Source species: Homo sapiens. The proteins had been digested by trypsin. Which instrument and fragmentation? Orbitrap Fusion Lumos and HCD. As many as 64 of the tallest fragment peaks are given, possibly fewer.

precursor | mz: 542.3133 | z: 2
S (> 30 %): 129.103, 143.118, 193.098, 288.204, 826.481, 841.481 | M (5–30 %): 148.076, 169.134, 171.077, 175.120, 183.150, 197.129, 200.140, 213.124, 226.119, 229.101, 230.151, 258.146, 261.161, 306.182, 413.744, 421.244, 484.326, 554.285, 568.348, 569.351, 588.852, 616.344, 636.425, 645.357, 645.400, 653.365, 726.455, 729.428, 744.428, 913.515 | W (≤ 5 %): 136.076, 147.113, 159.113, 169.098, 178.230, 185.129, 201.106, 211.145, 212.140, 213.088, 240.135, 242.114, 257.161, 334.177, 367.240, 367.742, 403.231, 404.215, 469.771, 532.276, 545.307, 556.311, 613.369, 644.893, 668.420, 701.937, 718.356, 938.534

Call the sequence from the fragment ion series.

A precursor at m/z 542.3133 with charge 2+ means a neutral mass of 1082.612 Da.

y series from the C-terminal end, starting value H2O + H+ (19.018):
y1 175.120: +156.102 = R
y2 288.204: +113.084 = L/I
y4 545.307: +257.103 = a gap, perhaps A + W, or C(+57.02) + P, or E + Q
y5 616.344: +71.037 = A
y6 729.428: +113.084 = L/I
y7 826.481: +97.053 = P
y8 913.515: +87.034 = S
From the end of the y ladder to the whole peptide (MH+): 170.10 = L/I with the terminal +57.02

What the steps support is (+57.02)-LSPLA[257.103 Da]LR; they leave the rest open. L = Leu or Ile.

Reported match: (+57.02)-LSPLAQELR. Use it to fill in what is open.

257.103: QE, 257.101 by calculation
Peptide mass: 1082.608 Da (calculated).

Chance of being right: 85%
Annotated peaks: 143.118 = a(1) | 175.120 = y(1) | 230.151 = a(2) | 240.135 = b(2)-H2O | 258.146 = b(2) | 288.204 = y(2) | 413.744 = y(7)(2+) | 545.307 = y(4) | 616.344 = y(5) | 729.428 = y(6) | 826.481 = y(7) | 913.515 = y(8)